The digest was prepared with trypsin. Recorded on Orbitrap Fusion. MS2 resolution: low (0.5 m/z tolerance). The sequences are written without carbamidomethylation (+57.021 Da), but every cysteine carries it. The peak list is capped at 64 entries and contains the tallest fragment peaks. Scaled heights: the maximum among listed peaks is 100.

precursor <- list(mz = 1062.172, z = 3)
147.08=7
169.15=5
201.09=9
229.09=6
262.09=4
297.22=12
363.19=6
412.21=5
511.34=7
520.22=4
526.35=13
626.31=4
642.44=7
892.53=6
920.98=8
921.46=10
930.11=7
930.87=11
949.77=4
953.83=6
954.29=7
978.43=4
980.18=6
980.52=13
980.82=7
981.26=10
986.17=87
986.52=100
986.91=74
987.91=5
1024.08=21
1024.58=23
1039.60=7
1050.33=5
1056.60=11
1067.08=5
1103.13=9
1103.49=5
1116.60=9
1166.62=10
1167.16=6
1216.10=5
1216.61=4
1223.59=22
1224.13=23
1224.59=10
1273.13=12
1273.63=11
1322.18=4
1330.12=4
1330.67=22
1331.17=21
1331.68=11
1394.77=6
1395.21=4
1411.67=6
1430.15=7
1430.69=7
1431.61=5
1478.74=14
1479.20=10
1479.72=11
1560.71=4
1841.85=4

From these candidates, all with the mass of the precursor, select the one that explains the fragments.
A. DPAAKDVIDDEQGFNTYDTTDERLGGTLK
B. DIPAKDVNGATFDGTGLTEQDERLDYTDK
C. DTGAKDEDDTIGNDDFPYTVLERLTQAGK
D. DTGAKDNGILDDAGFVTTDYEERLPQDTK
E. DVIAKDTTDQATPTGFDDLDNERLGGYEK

(B)

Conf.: 99%
Interpreted peaks: 147.08 y1, 201.09 a2, 229.09 b2, 262.09 y2, 363.19 y3, 520.22 y8^2, 526.35 y4, 920.98 y16^2, 978.43 y17^2, 980.52 y27-H2O^3 or y27-NH3^3, 981.26 b10, 986.52 y27^3, 1024.08 y28^3, 1039.60 y8, 1056.60 precursor-H2O^3, 1166.62 y21^2, 1216.10 b23^2, 1223.59 y22^2, 1330.12 b25^2, 1430.15 y26^2, 1478.74 y27^2